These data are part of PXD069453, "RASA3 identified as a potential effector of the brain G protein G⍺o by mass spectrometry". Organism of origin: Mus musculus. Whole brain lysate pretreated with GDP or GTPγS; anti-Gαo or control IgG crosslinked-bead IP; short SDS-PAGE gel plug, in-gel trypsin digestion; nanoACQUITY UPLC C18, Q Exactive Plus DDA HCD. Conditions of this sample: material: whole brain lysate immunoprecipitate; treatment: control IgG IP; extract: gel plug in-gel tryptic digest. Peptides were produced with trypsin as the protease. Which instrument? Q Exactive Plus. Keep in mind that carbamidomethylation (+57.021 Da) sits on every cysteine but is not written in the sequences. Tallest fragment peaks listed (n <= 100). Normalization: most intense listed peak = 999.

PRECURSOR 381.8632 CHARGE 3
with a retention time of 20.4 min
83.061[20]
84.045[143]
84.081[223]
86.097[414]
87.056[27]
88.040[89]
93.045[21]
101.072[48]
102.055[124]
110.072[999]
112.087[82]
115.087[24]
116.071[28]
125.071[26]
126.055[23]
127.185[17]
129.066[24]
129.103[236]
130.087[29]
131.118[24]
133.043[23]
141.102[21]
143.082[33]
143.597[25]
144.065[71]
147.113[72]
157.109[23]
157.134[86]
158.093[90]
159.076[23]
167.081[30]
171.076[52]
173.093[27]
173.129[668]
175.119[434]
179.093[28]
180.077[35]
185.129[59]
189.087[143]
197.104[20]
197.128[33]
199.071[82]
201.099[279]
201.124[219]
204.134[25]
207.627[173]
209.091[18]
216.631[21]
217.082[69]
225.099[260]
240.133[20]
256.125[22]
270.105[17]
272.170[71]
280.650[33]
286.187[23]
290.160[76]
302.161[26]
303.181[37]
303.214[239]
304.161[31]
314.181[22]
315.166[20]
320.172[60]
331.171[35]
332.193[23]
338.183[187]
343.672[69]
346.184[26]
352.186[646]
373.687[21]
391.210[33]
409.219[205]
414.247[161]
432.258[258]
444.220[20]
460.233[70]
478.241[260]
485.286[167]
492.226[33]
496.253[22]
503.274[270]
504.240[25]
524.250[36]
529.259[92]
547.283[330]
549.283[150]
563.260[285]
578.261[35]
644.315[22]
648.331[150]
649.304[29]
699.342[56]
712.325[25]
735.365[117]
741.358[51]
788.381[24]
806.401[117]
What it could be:
1. HSLASTDEKR, 99%
PTMs: none; Elemental formula: C46H78N16O18; Error: -0.2 ppm; Share of listed intensity explained: 64%; Bonds covered: 8 of 9; From protein: Prolow-density lipoprotein receptor-related protein 1 (Lrp1, Q91ZX7); Location: 4520-4529; Residues the ladder does not order: H1-S2
Explained peaks:
- 175.119: y1+
- 303.214: y2+
- 432.258: y3+
- 216.631: y3++
- 547.283: y4+
- 648.331: y5+
- 735.365: y6+
- 806.401: y7+
- 225.099: b2+
- 338.183: b3+
- 409.219: b4+
- 496.253: b5+
- 712.325: b7+
- 157.109: y1-H2O+
- 158.093: y1-NH3+
- 286.187: y2-NH3+
- 143.597: y2-NH3++
- 414.247: y3-H2O+
- 207.627: y3-H2O++
- 320.172: b3-H2O+
- 391.210: b4-H2O+
- 478.241: b5-H2O+
- 197.104: a2+
- 157.134: int LA-CO
- 159.076: int AS
- 171.076: int ST-H2O
- 173.129: int SL-CO
- 185.129: int LA
- 189.087: int ST
- 199.071: int TD-H2O
- 201.124: int SL
- 217.082: int TD
- 84.045: imm. E-H2O
- 84.081: imm. K-NH3
- 86.097: imm. L/I
- 88.040: imm. D
- 102.055: imm. E
- 110.072: imm. H
- 112.087: imm. R-NH3